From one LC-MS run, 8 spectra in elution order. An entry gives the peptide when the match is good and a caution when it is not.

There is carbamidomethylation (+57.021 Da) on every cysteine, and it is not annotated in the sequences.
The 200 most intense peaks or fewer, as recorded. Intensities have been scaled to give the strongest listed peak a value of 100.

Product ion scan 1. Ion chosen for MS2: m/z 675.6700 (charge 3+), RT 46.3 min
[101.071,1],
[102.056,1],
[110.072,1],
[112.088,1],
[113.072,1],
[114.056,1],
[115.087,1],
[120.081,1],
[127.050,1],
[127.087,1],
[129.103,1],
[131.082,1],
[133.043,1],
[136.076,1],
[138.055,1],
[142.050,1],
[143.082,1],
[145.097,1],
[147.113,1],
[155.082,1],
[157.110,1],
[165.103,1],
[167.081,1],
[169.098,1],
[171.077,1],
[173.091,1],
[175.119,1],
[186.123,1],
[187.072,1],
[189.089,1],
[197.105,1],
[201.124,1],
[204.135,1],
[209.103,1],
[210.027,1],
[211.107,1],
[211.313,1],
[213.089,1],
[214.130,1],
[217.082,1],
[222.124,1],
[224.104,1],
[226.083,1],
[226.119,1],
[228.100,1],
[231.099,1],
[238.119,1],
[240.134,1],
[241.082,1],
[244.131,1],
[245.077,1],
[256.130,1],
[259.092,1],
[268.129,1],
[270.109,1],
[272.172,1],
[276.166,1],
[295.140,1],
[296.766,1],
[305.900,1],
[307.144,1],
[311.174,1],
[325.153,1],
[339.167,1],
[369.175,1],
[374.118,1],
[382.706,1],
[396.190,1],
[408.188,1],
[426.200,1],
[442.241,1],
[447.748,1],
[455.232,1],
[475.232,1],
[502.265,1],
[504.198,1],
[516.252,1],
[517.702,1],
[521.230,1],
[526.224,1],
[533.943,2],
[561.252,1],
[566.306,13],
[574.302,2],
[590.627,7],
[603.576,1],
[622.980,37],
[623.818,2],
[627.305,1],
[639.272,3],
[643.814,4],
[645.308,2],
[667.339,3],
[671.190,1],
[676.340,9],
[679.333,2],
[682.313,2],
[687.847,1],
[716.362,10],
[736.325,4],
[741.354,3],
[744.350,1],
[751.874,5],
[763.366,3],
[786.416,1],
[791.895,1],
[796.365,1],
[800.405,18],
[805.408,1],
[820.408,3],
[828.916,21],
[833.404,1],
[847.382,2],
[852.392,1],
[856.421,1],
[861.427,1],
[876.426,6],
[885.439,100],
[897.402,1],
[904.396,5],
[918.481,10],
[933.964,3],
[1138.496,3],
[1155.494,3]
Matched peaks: none
Ranking: none found

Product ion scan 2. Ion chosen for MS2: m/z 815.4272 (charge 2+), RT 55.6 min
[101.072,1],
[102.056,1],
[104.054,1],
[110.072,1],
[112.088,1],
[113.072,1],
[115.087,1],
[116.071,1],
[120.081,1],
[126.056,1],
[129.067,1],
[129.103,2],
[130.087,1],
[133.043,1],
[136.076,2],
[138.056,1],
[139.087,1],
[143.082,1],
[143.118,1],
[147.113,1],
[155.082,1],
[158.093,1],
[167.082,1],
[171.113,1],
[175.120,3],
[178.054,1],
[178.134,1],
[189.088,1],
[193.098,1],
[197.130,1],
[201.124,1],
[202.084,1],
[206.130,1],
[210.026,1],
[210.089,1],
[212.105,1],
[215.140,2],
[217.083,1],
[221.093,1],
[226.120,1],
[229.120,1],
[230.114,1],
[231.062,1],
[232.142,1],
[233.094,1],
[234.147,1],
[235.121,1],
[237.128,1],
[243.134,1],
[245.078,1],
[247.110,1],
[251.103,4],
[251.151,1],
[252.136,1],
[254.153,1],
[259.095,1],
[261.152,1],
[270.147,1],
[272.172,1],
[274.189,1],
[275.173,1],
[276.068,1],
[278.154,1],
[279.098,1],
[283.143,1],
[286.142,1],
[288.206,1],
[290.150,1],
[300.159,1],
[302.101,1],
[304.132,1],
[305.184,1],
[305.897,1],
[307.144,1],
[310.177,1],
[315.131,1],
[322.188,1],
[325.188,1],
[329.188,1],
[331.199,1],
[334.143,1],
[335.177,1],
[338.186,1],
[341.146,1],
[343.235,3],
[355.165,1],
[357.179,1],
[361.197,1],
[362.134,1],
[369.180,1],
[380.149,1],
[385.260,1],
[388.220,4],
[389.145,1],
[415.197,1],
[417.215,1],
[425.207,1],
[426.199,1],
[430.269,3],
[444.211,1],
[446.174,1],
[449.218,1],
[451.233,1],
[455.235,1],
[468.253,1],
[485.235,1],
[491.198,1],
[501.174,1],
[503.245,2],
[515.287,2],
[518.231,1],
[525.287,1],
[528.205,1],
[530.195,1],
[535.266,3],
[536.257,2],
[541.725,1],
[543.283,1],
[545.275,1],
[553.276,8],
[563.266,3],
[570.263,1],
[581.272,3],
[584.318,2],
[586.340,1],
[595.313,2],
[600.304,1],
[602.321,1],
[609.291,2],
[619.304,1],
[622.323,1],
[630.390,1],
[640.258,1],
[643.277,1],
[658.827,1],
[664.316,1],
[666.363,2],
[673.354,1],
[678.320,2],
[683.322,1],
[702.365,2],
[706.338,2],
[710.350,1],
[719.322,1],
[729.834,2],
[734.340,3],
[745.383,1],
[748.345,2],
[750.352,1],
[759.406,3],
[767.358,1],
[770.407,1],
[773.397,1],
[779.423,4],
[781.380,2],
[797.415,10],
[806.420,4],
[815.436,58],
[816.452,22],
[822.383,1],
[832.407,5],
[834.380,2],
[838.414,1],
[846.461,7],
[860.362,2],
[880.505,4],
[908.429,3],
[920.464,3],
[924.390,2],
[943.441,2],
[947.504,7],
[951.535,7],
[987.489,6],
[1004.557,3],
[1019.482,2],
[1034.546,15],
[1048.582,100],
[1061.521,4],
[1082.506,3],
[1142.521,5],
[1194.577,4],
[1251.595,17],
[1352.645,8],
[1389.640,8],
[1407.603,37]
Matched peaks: none
Ranking: no confident match
Several fragments fit a peptide of similar m/z: LENSHPATLYQTVR [z=2] - y1 = 175.120; b2 = 243.134; y2 = 274.189; b3 = 357.179; b4 = 444.211; b5 = 581.272; b6 = 678.320; y9 = 1048.582

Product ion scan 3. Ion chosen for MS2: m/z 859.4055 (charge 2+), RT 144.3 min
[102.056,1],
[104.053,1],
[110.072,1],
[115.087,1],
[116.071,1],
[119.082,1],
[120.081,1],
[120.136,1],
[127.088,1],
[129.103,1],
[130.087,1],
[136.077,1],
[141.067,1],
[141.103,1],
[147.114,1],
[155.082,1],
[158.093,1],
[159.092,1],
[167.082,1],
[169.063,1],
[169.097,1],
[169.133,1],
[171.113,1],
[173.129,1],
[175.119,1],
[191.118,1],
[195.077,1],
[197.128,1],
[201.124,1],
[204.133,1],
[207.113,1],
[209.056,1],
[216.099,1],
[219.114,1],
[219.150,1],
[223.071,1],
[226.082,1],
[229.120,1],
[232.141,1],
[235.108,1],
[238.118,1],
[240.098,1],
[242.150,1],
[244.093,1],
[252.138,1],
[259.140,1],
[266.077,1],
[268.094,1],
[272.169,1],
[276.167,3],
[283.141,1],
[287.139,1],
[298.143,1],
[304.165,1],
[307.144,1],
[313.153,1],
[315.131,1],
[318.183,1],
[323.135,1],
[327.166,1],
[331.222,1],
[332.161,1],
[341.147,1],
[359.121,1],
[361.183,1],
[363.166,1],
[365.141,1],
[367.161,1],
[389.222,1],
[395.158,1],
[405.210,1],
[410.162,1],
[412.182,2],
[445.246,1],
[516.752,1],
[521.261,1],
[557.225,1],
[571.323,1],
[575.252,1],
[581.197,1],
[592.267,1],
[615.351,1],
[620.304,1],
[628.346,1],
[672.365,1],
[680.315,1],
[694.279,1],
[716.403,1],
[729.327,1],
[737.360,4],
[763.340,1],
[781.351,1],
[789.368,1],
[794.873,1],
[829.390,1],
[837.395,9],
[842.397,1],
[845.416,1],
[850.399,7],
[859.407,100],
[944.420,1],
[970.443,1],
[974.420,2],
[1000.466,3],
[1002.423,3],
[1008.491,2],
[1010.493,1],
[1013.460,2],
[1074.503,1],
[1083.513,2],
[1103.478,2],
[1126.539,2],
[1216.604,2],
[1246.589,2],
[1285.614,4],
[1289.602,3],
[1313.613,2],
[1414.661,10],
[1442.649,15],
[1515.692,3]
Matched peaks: none
Ranking: no reliable match

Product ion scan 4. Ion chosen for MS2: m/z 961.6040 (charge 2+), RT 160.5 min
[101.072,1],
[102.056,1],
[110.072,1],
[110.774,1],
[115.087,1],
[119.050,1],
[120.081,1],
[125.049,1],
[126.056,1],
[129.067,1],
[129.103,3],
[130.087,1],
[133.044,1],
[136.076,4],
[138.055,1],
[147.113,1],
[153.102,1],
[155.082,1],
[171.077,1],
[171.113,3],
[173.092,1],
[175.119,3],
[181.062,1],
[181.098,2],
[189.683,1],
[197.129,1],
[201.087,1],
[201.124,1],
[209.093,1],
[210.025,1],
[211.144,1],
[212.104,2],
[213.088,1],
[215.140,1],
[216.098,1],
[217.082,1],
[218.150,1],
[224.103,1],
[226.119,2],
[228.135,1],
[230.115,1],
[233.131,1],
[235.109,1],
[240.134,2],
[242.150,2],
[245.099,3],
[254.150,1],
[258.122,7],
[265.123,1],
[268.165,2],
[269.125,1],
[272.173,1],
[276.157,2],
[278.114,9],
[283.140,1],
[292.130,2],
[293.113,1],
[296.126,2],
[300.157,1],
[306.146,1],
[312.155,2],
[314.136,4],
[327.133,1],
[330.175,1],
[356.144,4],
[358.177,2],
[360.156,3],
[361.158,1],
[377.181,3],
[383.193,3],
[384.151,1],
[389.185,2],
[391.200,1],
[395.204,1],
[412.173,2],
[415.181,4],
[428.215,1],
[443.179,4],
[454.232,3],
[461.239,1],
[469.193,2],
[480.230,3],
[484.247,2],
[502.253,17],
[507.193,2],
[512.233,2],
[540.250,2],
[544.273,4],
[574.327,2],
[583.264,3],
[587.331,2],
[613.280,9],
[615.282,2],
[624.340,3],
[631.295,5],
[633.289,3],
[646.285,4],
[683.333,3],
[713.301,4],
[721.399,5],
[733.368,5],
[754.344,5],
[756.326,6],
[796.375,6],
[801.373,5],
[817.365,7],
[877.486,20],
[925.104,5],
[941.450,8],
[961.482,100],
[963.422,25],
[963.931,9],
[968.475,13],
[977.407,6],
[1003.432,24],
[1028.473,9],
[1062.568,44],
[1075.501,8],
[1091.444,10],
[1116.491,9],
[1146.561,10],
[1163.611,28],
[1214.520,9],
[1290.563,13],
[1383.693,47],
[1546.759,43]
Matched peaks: none
Ranking: no peptide assigned

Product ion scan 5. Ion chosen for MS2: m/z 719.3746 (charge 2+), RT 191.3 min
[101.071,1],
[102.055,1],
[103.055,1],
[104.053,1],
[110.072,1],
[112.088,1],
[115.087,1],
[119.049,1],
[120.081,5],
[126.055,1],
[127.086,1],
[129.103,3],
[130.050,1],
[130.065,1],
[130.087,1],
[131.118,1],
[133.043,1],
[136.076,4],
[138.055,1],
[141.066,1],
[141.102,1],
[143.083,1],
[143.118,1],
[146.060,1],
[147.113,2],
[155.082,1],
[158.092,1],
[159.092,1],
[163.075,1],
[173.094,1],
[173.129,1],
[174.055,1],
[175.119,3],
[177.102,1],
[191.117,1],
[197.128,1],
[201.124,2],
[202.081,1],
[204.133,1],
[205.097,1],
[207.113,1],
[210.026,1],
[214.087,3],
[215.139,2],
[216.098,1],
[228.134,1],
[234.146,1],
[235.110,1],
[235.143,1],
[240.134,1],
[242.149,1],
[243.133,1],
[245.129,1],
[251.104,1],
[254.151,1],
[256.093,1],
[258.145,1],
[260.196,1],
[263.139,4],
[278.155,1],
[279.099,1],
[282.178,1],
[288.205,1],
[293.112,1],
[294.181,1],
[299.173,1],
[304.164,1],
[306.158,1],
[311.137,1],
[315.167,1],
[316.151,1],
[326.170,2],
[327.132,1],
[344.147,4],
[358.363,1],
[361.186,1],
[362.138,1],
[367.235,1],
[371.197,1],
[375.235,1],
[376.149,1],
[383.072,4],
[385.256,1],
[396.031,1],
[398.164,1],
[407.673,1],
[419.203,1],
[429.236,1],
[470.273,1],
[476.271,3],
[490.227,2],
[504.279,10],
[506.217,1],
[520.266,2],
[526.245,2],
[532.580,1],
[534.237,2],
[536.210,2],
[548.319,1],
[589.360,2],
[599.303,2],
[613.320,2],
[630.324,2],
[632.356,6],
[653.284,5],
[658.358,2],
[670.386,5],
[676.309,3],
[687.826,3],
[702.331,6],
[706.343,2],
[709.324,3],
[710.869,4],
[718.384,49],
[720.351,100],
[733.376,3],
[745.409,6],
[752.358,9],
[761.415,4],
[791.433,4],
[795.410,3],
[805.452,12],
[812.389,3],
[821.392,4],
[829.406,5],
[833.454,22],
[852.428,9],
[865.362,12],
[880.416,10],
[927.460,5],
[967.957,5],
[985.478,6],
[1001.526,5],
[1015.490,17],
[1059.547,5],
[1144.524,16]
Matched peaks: none
Ranking: none found

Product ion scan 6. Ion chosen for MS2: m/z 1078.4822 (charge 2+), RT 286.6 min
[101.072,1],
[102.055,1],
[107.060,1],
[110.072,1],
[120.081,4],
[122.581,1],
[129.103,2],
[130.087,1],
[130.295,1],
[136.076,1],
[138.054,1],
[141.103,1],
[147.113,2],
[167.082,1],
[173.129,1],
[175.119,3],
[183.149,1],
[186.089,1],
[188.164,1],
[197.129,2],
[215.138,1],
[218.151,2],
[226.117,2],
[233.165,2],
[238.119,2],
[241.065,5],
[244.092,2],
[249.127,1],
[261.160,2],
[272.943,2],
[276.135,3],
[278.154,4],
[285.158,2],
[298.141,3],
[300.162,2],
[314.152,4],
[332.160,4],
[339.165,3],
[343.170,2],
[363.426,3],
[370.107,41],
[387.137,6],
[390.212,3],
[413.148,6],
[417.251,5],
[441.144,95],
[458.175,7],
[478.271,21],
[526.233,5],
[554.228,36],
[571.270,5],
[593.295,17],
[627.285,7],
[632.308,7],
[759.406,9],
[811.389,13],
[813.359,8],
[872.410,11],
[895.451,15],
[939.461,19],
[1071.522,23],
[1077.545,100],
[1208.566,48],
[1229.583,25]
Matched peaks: none
Ranking: unassigned

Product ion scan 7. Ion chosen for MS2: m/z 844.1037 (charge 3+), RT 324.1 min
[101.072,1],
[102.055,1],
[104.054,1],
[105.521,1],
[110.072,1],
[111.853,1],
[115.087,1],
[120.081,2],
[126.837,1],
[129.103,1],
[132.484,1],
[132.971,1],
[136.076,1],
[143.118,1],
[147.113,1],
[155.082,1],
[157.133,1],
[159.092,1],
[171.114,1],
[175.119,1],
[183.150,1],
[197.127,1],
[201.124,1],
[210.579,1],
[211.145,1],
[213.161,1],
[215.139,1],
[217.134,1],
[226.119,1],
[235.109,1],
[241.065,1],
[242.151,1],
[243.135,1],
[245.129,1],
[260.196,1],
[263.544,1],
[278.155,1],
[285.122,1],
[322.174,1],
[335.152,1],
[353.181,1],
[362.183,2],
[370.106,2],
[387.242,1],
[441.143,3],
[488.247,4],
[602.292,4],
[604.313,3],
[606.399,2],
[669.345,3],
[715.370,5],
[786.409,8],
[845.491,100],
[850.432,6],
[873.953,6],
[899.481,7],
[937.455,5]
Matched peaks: imm. Q = 101.072; imm. E = 102.055; imm. F = 120.081; imm. Y = 136.076; imm. W = 159.092; y1 = 175.119; PL-CO internal = 183.150; PL internal = 211.145; a2 = 215.139; PQ internal = 226.119; QL internal = 242.151; b2 = 243.135; b3-H2O = 322.174; y4 = 488.247; y5 = 602.292; y6 = 715.370; y7 = 786.409; y8 = 899.481
Ranking:
1) IEPLTFYLDPQWQLALNPSER, probability 90%
Monoisotopic mass: 2529.2904 Da
Order not shown by the fragments: I1-E2, P3-Q13, P18-E20

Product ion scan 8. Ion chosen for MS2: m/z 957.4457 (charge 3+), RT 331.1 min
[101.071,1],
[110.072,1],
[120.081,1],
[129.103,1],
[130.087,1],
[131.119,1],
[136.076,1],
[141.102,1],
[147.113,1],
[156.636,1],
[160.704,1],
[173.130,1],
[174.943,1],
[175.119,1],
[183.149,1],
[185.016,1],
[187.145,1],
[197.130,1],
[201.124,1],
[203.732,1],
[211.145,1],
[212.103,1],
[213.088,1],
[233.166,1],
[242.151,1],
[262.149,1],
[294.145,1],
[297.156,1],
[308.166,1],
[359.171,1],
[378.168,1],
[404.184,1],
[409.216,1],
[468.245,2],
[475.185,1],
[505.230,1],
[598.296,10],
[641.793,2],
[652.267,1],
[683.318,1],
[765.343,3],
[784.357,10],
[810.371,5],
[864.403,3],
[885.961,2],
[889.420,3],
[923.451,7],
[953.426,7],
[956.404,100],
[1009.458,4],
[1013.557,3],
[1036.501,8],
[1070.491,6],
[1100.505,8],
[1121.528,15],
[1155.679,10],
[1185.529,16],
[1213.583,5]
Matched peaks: none
Ranking: unassigned
Several fragments fit a peptide of similar m/z: RAFCQFIM[Oxidation]DPICTLFTSIM[Oxidation]NDEK [z=3] - y1 = 147.113; y6 = 765.343; b6 = 810.371; b7 = 923.451; y8 = 953.426; b8 = 1070.491; y10 = 1213.583

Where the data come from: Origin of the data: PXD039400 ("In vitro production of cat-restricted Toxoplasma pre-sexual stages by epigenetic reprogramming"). Species listed for the study: Homo sapiens and Toxoplasma gondii RH. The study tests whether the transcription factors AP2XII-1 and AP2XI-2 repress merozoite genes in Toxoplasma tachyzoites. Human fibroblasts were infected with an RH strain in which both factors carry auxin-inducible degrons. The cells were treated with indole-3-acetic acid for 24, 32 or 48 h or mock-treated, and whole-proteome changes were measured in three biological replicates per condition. Sample conditions: strain: RH AP2XII-1 mAID / AP2XI-2 mAID; material: infected human foreskin fibroblast cells; genotype: AP2XII-1 and AP2XI-2 conditional double knockdown (auxin-inducible degron); treatment: indole-3-acetic acid (AP2 depletion); time: 48 h; medium: DMEM with 10% fetal bovine serum. Protease used: trypsin. These spectra were measured on Q Exactive HF.